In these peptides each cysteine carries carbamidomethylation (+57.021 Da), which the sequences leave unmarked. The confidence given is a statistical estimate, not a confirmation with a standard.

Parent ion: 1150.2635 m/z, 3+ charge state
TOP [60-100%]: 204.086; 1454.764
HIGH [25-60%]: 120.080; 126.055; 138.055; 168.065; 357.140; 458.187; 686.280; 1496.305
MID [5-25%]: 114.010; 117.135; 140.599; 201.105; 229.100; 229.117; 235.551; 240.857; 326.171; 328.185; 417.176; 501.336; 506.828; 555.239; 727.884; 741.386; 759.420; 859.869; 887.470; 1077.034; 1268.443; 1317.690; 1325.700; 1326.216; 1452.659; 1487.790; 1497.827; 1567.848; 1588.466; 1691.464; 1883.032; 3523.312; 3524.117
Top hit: (+26.02)-TNDTPMIGTLAGANSLLNALPEEVIQHTFNLK, possible
Neutral mass: 3447.769 Da
Peaks accounted for: F immonium at 120.08, internal PM-CO at 201.11, internal PM at 229.10, internal EV at 229.12, b3 at 357.14, b4 at 458.19, b5 at 555.24, b6 at 686.28, y12^2 at 727.88, y6 at 759.42, y7 at 887.47, y25^2 at 1325.70, y12 at 1454.76, y28-NH3^2 at 1487.79, y28^2 at 1496.31, y13 at 1567.85

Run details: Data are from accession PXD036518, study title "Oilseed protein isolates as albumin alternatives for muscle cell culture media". Recorded for this sample: organism: Glycine max; material: soybean protein isolate; extract: alkaline extraction, acid precipitation, soluble at pH 7.2, ultrafiltration 3 kDa. The protease used was trypsin. Instrument = Orbitrap Exploris 480; fragmentation = HCD.